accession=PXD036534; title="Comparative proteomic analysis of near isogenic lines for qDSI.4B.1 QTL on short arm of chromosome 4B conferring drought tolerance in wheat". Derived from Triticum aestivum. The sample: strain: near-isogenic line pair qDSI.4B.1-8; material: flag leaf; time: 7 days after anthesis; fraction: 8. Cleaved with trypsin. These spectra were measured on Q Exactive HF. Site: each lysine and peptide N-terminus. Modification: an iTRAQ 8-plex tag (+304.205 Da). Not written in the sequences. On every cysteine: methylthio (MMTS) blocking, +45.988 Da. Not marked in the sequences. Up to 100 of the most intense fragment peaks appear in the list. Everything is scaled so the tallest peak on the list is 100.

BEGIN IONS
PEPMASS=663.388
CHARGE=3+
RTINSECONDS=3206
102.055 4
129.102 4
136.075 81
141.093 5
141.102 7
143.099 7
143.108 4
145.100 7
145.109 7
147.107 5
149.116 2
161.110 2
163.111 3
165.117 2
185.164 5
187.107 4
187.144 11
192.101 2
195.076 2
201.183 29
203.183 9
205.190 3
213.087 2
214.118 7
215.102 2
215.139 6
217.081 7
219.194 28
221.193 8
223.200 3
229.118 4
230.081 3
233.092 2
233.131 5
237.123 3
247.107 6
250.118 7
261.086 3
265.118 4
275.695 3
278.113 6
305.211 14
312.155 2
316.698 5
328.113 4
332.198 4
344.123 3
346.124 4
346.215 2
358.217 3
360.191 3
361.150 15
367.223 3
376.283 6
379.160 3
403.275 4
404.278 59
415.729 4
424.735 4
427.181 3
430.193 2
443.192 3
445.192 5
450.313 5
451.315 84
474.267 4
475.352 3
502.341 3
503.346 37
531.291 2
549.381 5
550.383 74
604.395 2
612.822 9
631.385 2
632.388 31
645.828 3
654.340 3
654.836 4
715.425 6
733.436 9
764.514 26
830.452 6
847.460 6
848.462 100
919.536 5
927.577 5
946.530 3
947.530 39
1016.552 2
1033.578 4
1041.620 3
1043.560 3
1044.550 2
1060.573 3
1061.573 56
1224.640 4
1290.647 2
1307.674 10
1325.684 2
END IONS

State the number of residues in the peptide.
Residue count: 12.

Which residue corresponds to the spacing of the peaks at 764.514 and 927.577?
Difference 163.063, in line with tyrosine (Y) (residue mass 163.063).

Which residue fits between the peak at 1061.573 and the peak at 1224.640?
Gap 163.067: tyrosine (Y), residue mass 163.063.

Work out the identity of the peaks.
y1: 451.315
y2: 550.383
y2^2+: 275.695
y4: 764.514
y5: 927.577
y6: 1041.620
b1: 404.278
b2: 503.346
b3: 632.388
b4: 733.436
b5: 848.462
b6: 947.530
b7: 1061.573
b8: 1224.640
b9: 1325.684
b4-H2O: 715.425
b5-H2O: 830.452
b7-H2O: 1043.560
b7-NH3: 1044.550
b9-H2O: 1307.674
a1: 376.283
a2: 475.352
a3: 604.395
a6: 919.536
a7: 1033.578
int. DV-CO: 187.107
int. TL-CO: 187.144
int. VN: 214.118
int. DV: 215.102
int. TL: 215.139
int. TD: 217.081
int. VE: 229.118
int. YT-CO: 237.123
int. YT-H2O: 247.107
int. NY-CO: 250.118
int. YT: 265.118
int. NY: 278.113
int. ETD-H2O: 328.113
int. ETD: 346.124
int. NYT-H2O: 361.150
int. NYT: 379.160
int. TDVN: 430.193
int. VETD: 445.192
immonium E: 102.055
immonium Y: 136.075
whole tag: 305.211

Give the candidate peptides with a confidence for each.
VVETDVNYTLVK [0.99]